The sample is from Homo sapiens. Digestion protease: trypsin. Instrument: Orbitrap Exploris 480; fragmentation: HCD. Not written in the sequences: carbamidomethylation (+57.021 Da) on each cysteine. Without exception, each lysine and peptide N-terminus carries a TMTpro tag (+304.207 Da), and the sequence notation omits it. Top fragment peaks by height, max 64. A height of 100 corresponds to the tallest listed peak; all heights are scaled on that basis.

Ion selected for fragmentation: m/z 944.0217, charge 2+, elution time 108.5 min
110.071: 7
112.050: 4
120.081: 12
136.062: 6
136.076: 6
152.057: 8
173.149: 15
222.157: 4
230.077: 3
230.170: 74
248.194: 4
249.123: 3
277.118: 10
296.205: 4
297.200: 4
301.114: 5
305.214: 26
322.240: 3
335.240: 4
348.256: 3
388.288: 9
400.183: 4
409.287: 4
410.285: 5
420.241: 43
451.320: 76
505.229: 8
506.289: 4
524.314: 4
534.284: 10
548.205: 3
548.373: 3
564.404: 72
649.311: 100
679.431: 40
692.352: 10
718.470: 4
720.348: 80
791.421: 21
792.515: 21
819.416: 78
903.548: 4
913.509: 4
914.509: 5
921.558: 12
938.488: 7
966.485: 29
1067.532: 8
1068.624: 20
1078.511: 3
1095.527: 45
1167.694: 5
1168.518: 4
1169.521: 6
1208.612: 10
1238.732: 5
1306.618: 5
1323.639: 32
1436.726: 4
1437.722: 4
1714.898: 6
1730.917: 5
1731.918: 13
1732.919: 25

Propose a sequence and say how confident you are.
DNDAVFEIDIK
Est. probability: 99%

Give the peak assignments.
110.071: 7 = ?
112.050: 4 = ?
120.081: 12 = imm F
136.062: 6 = ?
136.076: 6 = ?
152.057: 8 = ?
173.149: 15 = ?
222.157: 4 = ?
230.077: 3 = internal ND
230.170: 74 = ?
248.194: 4 = ?
249.123: 3 = internal FE-CO
277.118: 10 = internal FE
296.205: 4 = ?
297.200: 4 = ?
301.114: 5 = internal NDA
305.214: 26 = cleaved tag
322.240: 3 = ?
335.240: 4 = ?
348.256: 3 = ?
388.288: 9 = ?
400.183: 4 = internal NDAV
409.287: 4 = ?
410.285: 5 = ?
420.241: 43 = b1
451.320: 76 = y1
505.229: 8 = internal FEID
506.289: 4 = a2
524.314: 4 = ?
534.284: 10 = b2
548.205: 3 = ?
548.373: 3 = ?
564.404: 72 = y2
649.311: 100 = b3
679.431: 40 = y3
692.352: 10 = a4
718.470: 4 = ?
720.348: 80 = b4
791.421: 21 = a5
792.515: 21 = y4
819.416: 78 = b5
903.548: 4 = y5-H2O
913.509: 4 = ?
914.509: 5 = ?
921.558: 12 = y5
938.488: 7 = a6
966.485: 29 = b6
1067.532: 8 = a7
1068.624: 20 = y6
1078.511: 3 = ?
1095.527: 45 = b7
1167.694: 5 = y7
1168.518: 4 = ?
1169.521: 6 = ?
1208.612: 10 = b8
1238.732: 5 = y8
1306.618: 5 = b9-NH3
1323.639: 32 = b9
1436.726: 4 = b10
1437.722: 4 = b10 M+1
1714.898: 6 = ?
1730.917: 5 = ?
1731.918: 13 = ?
1732.919: 25 = ?

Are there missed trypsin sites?
Zero missed sites.

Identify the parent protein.
Titin (TTN, Q8WZ42), residues 9597 to 9607.

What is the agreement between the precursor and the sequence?
The calculated m/z is 944.0214, so the error is +0.3 ppm.